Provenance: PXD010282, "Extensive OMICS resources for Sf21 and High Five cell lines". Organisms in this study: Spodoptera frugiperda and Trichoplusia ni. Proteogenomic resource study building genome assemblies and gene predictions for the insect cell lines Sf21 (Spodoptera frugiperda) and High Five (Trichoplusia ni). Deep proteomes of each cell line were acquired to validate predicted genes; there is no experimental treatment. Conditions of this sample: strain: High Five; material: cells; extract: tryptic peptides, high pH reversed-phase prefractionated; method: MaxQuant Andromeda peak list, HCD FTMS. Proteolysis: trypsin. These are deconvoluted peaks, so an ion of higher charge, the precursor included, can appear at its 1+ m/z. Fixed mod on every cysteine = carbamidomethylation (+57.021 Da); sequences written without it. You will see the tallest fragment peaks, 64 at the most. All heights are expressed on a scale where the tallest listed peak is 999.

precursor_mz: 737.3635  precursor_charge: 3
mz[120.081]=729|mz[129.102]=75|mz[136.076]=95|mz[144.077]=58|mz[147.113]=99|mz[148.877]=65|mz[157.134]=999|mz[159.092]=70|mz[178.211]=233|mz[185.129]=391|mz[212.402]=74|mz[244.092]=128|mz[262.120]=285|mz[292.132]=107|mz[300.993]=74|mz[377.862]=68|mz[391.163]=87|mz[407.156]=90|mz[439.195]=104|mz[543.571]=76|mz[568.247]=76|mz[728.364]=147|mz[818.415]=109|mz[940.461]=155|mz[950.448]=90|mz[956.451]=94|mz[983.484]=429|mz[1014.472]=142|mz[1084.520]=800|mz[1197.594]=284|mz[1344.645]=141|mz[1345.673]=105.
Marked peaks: 147.113 = y1+ | 983.484 = y9+ | 1084.520 = y10+ | 1197.594 = y11+ | 818.415 = y14++ | 185.129 = b2+ | 129.102 = y1-H2O+ | 728.364 = y13-NH3++ | 157.134 = a2+ | 244.092 = int. NE | 262.120 = int. FN | 292.132 = int. YQ | 391.163 = int. FNE | 407.156 = int. NEY | 439.195 = int. YQF | 120.081 = F immonium | 136.076 = Y immonium
Call: AIFNEYQFLTGHDIDDAIK, 90%
Formula: C101H148N24O32 | Calculated monoisotopic mass: 2209.0691 Da | Precursor error: -0.2 ppm | Explained intensity: 77% | Cleavages seen: 6 of 18 | Protein: Annexin (LOC113504468, A0A7E5WPC2) | Residues: 363-381